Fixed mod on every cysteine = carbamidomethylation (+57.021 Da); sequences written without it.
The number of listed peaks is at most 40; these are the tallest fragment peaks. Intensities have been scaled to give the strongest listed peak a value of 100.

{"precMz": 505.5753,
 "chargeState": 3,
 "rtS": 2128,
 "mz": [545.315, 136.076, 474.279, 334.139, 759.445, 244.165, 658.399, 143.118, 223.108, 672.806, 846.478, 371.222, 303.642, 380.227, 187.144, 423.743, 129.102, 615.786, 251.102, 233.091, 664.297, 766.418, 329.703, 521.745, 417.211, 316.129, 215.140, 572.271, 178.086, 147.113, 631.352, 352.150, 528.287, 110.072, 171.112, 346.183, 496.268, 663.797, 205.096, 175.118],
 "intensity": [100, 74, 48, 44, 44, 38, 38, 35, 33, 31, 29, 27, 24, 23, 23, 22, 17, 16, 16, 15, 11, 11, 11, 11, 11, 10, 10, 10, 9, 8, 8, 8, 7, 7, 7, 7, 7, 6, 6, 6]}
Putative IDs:
1) GLNSTHIADDRCR	confident
Mods: only the fixed ones
Share of listed intensity explained: 20%
Bonds covered: 6 of 12
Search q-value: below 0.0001
Protein match: LETM1 domain-containing protein 1 (Letmd1, Q924L1)
Protein positions: 311-323
Measured neutral mass: 1513.704 Da
Residues whose order the peaks leave open: G1-L2, H6-D9, D10-C12
Peak annotations:
| m/z | ion |
|---|---|
| 143.118 | a2 |
| 672.806 | y11^2+ |
| 303.642 | y4^2+ |
| 615.786 | y10^2+ |
| 664.297 | y11-NH3^2+ |
| 521.745 | y8^2+ |
| 572.271 | y9^2+ |
| 352.150 | y5-H2O^2+ |
| 110.072 | imm H |
| 171.112 | b2 |
| 663.797 | y11-H2O^2+ |
| 175.118 | y1 |

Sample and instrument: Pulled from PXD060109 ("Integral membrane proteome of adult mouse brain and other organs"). Sample species: Mus musculus. Recorded for this sample: genotype: wild type; material: kidney; extract: integral membrane fraction (carbonate-extracted); time: adult. Digestion: trypsin.